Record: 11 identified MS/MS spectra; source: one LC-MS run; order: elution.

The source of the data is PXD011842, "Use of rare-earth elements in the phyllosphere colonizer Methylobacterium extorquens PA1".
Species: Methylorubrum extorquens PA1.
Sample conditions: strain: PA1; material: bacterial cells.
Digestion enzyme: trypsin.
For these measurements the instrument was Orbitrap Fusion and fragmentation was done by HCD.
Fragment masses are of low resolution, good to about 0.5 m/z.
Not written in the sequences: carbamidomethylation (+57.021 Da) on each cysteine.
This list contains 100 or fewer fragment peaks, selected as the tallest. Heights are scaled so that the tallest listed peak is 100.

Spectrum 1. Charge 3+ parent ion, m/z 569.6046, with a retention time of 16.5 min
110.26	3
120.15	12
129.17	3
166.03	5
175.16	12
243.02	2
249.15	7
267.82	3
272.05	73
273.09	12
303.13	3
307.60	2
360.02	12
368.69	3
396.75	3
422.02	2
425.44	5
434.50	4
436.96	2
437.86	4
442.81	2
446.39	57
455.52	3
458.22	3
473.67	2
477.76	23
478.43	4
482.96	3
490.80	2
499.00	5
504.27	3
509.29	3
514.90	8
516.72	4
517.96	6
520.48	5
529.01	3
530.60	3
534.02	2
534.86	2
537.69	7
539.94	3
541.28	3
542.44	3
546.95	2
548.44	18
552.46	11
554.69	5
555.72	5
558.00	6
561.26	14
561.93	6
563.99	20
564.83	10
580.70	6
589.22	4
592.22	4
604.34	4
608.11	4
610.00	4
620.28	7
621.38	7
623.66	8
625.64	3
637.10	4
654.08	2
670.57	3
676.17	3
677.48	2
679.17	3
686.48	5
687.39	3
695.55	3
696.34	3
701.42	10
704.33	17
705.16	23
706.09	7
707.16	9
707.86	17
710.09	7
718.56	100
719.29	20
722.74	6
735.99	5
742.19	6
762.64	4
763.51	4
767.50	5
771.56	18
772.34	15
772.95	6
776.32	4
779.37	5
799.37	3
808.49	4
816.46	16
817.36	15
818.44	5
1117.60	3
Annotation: 175.16 [y1 +R], 272.05 [y2 +P], 458.22 [y4 +GE], 446.39 [y7(2+) +YNR], 552.46 [y9(2+) +PD], 477.76 [y12(3+) +GNR], 604.34 [b5], 701.42 [b6 +P], 816.46 [b7 +D], 718.56 [b12(2+)], 707.16 [y12-18(2+)], 771.56 [y13-18(2+)], 249.15 [a2], 563.99 [precursor-18(3+)], 120.15 [F immonium]
Suggested sequence: FEGNRPDYNRGEPR, probability 0.99

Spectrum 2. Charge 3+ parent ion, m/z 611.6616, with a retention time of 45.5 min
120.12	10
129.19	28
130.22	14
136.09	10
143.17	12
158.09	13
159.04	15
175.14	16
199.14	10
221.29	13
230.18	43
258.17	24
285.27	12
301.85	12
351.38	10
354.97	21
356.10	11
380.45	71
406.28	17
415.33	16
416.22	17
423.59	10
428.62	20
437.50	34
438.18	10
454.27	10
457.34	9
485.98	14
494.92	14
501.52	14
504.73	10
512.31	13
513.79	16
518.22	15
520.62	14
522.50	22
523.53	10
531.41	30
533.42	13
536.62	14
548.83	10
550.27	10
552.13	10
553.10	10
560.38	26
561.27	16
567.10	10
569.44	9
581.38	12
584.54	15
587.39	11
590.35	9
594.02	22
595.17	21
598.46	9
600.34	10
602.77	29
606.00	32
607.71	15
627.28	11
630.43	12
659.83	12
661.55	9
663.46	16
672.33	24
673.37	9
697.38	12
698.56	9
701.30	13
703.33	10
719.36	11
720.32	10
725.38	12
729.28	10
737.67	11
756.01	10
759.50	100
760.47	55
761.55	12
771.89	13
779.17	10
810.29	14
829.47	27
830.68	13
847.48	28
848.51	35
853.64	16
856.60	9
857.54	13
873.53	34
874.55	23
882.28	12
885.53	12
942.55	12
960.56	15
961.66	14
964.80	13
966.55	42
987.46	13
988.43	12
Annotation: 175.14 [y1 +R], 531.41 [y4 +DLK], 759.50 [y6 +PM], 380.45 [y6(2+)], 873.53 [y7 +N], 437.50 [y7(2+)], 522.50 [y9(2+) +GI], 258.17 [b3 +EGA], 719.36 [b7], 847.48 [b9 +AG], 960.56 [b10 +I], 285.27 [y2-18], 630.43 [b6-18], 230.18 [a3], 606.00 [precursor-18(3+)], 136.09 [Y immonium], 760.47 [y6 13C], 874.55 [y7 13C]
Suggested sequence: EGAKYVAAGINPMDLKR, probability 0.99

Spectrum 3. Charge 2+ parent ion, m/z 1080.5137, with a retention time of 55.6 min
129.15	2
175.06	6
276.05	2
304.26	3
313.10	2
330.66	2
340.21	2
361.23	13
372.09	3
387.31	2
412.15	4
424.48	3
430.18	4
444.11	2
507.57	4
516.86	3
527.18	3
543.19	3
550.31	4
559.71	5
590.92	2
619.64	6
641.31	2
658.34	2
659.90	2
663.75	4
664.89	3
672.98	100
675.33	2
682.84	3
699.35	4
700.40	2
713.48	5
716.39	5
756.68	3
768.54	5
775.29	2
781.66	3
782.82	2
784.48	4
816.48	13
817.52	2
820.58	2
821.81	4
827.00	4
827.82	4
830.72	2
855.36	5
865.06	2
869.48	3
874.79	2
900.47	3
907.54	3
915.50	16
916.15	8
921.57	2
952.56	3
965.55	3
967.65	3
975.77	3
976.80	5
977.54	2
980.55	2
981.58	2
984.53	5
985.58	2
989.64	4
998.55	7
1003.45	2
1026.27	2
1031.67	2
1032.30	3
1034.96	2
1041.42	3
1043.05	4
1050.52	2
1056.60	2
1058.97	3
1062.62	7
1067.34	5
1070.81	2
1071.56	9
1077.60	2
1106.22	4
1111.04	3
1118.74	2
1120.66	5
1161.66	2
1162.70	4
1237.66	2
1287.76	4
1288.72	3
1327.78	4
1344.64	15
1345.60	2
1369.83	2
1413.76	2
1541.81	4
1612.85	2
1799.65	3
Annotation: 175.06 [y1 +R], 361.23 [y2 +W], 1118.74 [y8], 1344.64 [y10 +PE], 672.98 [y10(2+)], 915.50 [y15(2+)], 129.15 [b2 +AG], 430.18 [b5 +SDV], 543.19 [b6 +I], 816.48 [b9 +GTD], 1541.81 [b15], 313.10 [b4-18], 412.15 [b5-18], 1071.56 [precursor-18(2+)], 817.52 [b9 13C], 1345.60 [y10 13C]
Suggested sequence: AGSDVIGTDPEIRTEEEWR, probability 0.99

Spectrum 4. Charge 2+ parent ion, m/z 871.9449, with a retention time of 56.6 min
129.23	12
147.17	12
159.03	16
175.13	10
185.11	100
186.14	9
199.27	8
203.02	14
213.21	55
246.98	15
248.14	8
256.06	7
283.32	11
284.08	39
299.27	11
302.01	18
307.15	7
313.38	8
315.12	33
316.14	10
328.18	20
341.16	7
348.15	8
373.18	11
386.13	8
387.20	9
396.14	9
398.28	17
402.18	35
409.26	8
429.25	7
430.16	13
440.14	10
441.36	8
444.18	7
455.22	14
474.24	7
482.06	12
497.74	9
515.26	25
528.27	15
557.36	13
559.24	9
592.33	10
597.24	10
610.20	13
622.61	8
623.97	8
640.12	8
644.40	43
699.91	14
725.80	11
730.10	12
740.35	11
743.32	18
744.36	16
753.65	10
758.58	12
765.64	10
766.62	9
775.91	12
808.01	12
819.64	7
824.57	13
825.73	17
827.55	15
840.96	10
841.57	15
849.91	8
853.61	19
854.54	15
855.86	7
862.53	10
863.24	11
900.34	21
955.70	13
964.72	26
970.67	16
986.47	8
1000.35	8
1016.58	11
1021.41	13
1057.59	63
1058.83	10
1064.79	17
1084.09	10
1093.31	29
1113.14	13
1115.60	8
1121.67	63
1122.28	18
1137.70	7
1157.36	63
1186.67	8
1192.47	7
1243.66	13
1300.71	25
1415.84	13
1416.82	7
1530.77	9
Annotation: 147.17 [y1 +K], 315.12 [y3 +PA], 402.18 [y4 +S], 515.26 [y5 +L], 644.40 [y6 +E], 743.32 [y7 +V], 970.67 [y9 +VQ], 1057.59 [y10 +S], 1186.67 [y11 +E], 1243.66 [y12 +G], 622.61 [y12(2+)], 1300.71 [y13 +G], 1415.84 [y14 +D], 1530.77 [y15 +D], 213.21 [b2 +LV], 328.18 [b3 +D], 557.36 [b6 +DGG], 1000.35 [b10], 185.11 [a2], 863.24 [precursor-18(2+)], 1416.82 [y14 13C]
Suggested sequence: LVDDGGESVQVELSPAK, probability 0.99

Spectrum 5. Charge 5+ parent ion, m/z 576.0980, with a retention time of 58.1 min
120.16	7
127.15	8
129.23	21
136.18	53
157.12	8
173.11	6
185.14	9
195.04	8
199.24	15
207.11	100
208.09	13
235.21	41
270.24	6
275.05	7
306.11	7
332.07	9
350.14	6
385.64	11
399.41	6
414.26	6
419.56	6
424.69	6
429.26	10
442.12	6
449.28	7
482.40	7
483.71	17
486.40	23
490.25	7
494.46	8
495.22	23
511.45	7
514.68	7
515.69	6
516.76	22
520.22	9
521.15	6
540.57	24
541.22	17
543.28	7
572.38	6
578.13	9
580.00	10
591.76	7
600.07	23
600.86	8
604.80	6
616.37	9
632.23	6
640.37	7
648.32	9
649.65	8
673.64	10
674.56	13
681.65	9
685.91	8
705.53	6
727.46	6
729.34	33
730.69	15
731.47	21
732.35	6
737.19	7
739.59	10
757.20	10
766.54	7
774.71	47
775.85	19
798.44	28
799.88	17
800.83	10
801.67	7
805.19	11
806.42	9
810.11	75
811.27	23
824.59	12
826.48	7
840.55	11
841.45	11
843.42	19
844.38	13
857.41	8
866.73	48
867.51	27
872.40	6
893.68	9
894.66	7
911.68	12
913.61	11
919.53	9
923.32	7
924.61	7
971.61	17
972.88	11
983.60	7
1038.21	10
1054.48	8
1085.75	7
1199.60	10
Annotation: 275.05 [y2 +QK], 332.07 [y3 +G], 495.22 [y4 +Y], 632.23 [y5 +H], 729.34 [y6 +P], 843.42 [y7 +N], 971.61 [y8 +K], 486.40 [y8(2+)], 600.07 [y10(2+) +NI], 774.71 [y13(2+) +SDF], 810.11 [y14(2+) +A], 540.57 [y14(3+)], 866.73 [y15(2+) +L], 578.13 [y15(3+)], 235.21 [b2 +AY], 306.11 [b3 +A], 919.53 [b9], 766.54 [b15(2+)], 826.48 [y7-17], 207.11 [a2], 648.32 [a7], 516.76 [b10(2+) or y13(3+)], 120.16 [F immonium], 136.18 [Y immonium], 844.38 [y7 13C]
Suggested sequence: AYATGPDKDLLLASDFNIKNPHYGQK, probability 0.99

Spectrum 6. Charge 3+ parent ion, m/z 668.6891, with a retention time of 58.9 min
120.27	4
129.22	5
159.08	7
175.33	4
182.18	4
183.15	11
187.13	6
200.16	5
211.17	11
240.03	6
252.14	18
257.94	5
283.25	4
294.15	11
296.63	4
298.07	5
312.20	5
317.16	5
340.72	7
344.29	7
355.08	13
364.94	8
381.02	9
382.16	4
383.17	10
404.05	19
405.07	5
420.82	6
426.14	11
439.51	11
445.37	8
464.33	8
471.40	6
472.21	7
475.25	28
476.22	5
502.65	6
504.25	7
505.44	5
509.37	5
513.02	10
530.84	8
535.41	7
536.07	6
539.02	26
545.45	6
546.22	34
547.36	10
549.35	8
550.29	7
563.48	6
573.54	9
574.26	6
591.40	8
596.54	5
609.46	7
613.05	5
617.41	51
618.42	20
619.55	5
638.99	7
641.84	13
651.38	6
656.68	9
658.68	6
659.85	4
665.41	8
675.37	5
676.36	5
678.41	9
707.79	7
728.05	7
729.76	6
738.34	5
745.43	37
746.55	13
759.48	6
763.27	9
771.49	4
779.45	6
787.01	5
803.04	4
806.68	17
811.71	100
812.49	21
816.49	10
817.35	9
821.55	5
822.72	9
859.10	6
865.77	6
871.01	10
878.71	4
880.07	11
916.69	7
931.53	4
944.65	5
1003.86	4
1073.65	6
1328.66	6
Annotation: 317.16 [y3 +AAR], 404.05 [y4 +S], 475.25 [y5 +A], 546.22 [y6 +A], 617.41 [y7 +A], 745.43 [y8 +Q], 816.49 [y9 +A], 1073.65 [y11 +EQ], 1328.66 [y14 +SPA], 811.71 [y17(2+) +PPV], 916.69 [y19(2+) +PL], 383.17 [b4], 676.36 [b7 +PPV], 931.53 [b10 +SPA], 530.84 [b11(2+) +E], 880.07 [b19(2+)], 252.14 [b3-18], 871.01 [b19-18(2+)], 549.35 [a6], 763.27 [y16(2+) or b8], 405.07 [y4 13C], 476.22 [y5 13C], 547.36 [y6 13C], 618.42 [y7 13C], 746.55 [y8 13C]
Suggested sequence: ATPLPPVSPAEQAQAAASAAR, probability 0.99

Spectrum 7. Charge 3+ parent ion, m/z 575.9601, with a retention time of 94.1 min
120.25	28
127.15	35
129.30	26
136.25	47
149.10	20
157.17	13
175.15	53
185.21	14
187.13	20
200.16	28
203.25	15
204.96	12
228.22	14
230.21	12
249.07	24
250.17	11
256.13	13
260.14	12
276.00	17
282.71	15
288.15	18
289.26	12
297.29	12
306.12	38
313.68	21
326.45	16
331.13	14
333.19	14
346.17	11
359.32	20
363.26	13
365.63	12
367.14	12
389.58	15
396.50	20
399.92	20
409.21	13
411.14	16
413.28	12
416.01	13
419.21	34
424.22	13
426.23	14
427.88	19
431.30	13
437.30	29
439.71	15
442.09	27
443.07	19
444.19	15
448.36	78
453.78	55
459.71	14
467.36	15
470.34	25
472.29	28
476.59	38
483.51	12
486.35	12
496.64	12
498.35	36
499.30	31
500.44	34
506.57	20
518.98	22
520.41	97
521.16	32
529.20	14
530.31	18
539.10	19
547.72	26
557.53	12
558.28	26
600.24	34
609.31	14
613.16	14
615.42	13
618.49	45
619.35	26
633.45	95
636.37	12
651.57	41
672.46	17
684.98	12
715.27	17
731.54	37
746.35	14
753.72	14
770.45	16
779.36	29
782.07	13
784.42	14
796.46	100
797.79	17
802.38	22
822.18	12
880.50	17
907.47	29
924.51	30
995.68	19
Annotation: 175.15 [y1 +R], 306.12 [y2 +M], 419.21 [y3 +L], 520.41 [y4 +T], 633.45 [y5 +L], 796.46 [y6 +Y], 924.51 [y7 +Q], 995.68 [y8 +A], 498.35 [y8(2+)], 203.25 [b2 +AM], 331.13 [b3 +Q], 618.49 [b6 +TDA], 731.54 [b7 +L], 802.38 [b8 +A], 529.20 [b5-18], 600.24 [b6-18], 136.25 [Y immonium]
Suggested sequence: AMQTDALAQYLTLMR, probability 0.99

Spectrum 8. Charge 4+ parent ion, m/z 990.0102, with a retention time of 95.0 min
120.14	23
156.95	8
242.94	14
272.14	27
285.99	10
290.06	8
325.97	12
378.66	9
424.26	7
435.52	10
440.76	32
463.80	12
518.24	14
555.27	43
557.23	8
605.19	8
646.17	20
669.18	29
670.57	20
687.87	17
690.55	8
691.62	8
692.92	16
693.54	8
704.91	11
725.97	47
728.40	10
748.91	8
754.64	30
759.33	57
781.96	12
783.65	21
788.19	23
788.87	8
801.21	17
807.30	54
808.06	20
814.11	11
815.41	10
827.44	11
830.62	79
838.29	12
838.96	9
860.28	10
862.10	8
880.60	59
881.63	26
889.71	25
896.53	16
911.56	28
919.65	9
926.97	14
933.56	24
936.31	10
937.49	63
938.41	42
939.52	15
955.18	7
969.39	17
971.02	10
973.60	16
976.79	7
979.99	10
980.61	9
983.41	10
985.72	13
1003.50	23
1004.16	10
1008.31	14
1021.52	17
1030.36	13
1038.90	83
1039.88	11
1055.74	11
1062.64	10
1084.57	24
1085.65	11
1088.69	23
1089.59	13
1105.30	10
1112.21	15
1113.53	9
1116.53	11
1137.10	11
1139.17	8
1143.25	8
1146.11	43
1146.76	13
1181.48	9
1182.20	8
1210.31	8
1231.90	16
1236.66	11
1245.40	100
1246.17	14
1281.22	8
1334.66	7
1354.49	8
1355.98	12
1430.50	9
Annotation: 272.14 [y2 +PR], 555.27 [y5 +GPE], 880.60 [y8 +PLD], 440.76 [y8(2+)], 937.49 [y9 +G], 1084.57 [y10 +F], 435.52 [b8(2+)], 690.55 [b12(2+)], 754.64 [b13(2+) +Q], 1038.90 [b19(2+)], 725.97 [b20(3+) +V], 1245.40 [b24(2+)], 830.62 [b24(3+)], 985.72 [precursor-18(4+)], 120.14 [F immonium], 881.63 [y8 13C], 938.41 [y9 13C], 1085.65 [y10 13C]
Suggested sequence: AVIIDKDNRPAWQPATLDAVDAGAIEAAFGPLDGPEPR, probability 0.99

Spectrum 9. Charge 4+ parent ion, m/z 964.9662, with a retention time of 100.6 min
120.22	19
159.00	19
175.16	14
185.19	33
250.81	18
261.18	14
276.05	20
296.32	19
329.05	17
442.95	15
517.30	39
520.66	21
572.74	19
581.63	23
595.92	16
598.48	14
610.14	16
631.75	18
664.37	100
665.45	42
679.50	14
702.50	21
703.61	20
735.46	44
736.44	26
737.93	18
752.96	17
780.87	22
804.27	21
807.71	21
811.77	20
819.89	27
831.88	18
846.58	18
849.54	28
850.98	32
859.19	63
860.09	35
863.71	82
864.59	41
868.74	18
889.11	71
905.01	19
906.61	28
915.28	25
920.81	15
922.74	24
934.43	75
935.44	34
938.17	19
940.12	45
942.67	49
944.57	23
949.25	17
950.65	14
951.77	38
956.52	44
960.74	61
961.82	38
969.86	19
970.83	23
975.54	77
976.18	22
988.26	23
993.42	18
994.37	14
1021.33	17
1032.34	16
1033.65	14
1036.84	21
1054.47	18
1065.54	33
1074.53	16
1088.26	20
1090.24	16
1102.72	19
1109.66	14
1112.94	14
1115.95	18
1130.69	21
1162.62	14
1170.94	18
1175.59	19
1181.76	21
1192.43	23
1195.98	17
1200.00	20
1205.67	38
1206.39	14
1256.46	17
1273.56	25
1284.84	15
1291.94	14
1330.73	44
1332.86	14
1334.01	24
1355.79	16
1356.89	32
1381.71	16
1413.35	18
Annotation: 175.16 [y1 +R], 276.05 [y2 +T], 517.30 [y4 +QL], 664.37 [y5 +F], 735.46 [y6 +A], 934.43 [y8 +AQ], 1033.65 [y9 +V], 951.77 [y17(2+)], 702.50 [b12(2+)], 737.93 [b13(2+) +A], 1355.79 [b24(2+)], 1065.54 [b29(3+)], 185.19 [a2], 1074.53 [a10], 960.74 [precursor-18(4+)], 120.22 [F immonium], 159.00 [W immonium], 665.45 [y5 13C], 736.44 [y6 13C], 935.44 [y8 13C]
Suggested sequence: LVDTM(+15.99)IKDGLWDAFNGYHMGQTAENVAQAFQLTR, probability 0.90; or LVDTMIKDGLWDAFNGYHM(+15.99)GQTAENVAQAFQLTR, probability 0.10
Localization is not certain.

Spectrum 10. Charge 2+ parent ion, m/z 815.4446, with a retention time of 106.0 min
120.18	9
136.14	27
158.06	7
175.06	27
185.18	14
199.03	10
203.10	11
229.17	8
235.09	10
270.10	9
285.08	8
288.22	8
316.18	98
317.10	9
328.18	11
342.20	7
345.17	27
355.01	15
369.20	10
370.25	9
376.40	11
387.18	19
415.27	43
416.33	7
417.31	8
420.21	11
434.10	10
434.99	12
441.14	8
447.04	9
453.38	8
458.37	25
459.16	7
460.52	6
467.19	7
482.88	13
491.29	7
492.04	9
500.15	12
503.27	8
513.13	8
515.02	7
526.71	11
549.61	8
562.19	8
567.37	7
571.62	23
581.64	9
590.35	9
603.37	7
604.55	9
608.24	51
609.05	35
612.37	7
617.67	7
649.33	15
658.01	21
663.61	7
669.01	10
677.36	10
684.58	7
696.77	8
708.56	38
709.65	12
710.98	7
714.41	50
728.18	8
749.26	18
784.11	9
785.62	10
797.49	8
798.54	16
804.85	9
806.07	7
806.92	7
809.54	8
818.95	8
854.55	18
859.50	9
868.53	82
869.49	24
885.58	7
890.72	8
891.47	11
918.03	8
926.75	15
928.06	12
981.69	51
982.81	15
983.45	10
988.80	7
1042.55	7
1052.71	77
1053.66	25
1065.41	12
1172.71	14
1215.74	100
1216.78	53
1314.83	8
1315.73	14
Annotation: 345.17 [y3 +GLR], 458.37 [y4 +L], 708.56 [y6 +HL], 868.53 [y7 +C], 434.99 [y7(2+)], 981.69 [y8 +I], 491.29 [y8(2+)], 1052.71 [y9 +A], 1215.74 [y10 +Y], 608.24 [y10(2+)], 1314.83 [y11 +V], 658.01 [y11(2+)], 714.41 [y12(2+) +L], 203.10 [b2 +SD], 316.18 [b3 +L], 415.27 [b4 +V], 649.33 [b6 +YA], 1172.71 [b10], 158.06 [y1-17], 185.18 [b2-18], 1042.55 [b9-17], 387.18 [a4], 175.06 [a2 or y1], 136.14 [Y immonium], 416.33 [b4 13C], 709.65 [y6 13C], 869.49 [y7 13C], 982.81 [y8 13C], 1053.66 [y9 13C], 1216.78 [y10 13C]
Suggested sequence: SDLVYAICHLLGLR, probability 0.99

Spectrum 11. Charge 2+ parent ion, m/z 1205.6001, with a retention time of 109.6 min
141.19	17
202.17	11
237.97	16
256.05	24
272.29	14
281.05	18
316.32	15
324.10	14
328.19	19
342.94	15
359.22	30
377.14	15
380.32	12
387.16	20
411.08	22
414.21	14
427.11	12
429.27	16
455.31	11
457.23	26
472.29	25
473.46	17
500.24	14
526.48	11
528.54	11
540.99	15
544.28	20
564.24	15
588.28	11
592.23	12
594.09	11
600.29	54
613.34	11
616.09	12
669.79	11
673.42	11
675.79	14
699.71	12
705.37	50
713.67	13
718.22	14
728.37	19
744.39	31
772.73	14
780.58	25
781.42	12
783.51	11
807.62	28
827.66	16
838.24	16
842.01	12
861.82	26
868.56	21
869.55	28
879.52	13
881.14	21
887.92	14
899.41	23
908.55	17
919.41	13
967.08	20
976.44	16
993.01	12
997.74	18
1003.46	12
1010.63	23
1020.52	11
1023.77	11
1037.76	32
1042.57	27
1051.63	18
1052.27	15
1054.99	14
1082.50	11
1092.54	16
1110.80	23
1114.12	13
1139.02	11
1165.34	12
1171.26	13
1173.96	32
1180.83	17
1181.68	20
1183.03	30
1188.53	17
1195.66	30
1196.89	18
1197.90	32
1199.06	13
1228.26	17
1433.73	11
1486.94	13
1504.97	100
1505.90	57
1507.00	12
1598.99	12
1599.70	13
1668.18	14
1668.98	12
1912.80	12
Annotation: 377.14 [y3 +TTR], 868.56 [y8], 1010.63 [y10 +AA], 1180.83 [y12 +AV], 256.05 [b3 +APS], 387.16 [b4 +M], 500.24 [b5 +I], 744.39 [b7 +DE], 141.19 [a2], 472.29 [a5], 879.52 [a8], 976.44 [a9], 359.22 [a4 or y3-18]
Suggested sequence: APSMIDEYPILAVAASFAEGTTR, probability 0.90